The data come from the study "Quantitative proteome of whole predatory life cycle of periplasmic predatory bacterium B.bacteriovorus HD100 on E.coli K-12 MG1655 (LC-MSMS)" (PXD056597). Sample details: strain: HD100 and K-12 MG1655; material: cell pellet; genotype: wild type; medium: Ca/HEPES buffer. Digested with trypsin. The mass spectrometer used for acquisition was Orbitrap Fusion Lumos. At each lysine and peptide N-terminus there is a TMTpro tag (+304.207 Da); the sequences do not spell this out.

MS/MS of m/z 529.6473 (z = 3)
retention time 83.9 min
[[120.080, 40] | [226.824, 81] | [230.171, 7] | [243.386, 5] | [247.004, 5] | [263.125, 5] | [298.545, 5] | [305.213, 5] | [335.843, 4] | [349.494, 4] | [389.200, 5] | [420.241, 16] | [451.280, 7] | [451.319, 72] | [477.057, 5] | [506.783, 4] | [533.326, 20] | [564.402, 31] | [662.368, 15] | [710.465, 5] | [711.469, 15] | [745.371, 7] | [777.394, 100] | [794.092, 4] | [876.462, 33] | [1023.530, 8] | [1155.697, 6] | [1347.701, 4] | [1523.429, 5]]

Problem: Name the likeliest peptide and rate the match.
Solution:
#1 DLEDVFLK	0.99

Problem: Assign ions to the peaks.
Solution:
| m/z | ion |
|---|---|
| 120.080 | F immonium |
| 305.213 | whole tag |
| 420.241 | b1 |
| 451.319 | y1 |
| 533.326 | b2 |
| 564.402 | y2 |
| 662.368 | b3 |
| 711.469 | y3 |
| 777.394 | b4 |
| 876.462 | b5 |
| 1023.530 | b6 |

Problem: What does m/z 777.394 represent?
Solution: m/z: 777.394 | Ion: b4 | Description: the first 4 residues (DLED), charge 1+

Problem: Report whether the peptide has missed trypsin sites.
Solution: The peptide contains none.

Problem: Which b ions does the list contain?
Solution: b1, b2, b3, b4, b5 and b6.

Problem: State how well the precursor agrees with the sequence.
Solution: m/z (calc) = 529.6477; error = -0.7 ppm.